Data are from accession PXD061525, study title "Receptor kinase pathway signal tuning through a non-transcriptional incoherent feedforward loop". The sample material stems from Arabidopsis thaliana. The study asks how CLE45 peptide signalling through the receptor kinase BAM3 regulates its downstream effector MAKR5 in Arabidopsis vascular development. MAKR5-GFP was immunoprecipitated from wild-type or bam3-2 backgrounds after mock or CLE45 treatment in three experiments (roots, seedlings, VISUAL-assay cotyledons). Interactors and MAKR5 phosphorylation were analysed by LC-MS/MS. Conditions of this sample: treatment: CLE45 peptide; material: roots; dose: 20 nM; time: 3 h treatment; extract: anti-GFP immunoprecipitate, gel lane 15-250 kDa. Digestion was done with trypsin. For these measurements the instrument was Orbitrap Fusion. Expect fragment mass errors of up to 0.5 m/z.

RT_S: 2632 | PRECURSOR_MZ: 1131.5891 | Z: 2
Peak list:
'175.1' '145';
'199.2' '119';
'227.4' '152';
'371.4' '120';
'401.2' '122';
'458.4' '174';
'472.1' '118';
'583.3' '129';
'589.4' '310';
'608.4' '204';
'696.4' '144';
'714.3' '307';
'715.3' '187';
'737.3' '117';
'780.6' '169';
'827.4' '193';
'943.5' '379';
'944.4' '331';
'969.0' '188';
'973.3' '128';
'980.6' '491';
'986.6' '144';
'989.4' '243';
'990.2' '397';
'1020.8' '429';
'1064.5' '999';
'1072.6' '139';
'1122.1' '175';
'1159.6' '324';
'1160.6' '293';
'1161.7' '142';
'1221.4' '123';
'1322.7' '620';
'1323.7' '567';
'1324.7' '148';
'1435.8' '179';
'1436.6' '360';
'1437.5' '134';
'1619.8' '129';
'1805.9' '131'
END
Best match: LIETGEAIIYSEPEKPVMSR, secure, 99%
PTMs: none
Monoisotopic mass: 2261.1613 Da
Precursor error: +1.0 ppm
Bond coverage: 11 of 19
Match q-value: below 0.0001
Measured neutral mass: 2261.164 Da
Order not shown by the fragments: E3-T4, G5-E6, P13-K15, P16-S19
Peak annotations: y11 at 1322.7, y11 13C at 1323.7, y8 at 943.5, y10 at 1159.6, y5 at 589.4, b7 at 714.3, y10 13C at 1160.6, b8 at 827.4, b7 13C at 715.3, y12 at 1435.8, b2 at 227.4, y1 at 175.1, b7-H2O at 696.4, y9 at 1072.6, y16 at 1805.9, y14 at 1619.8, a2 at 199.2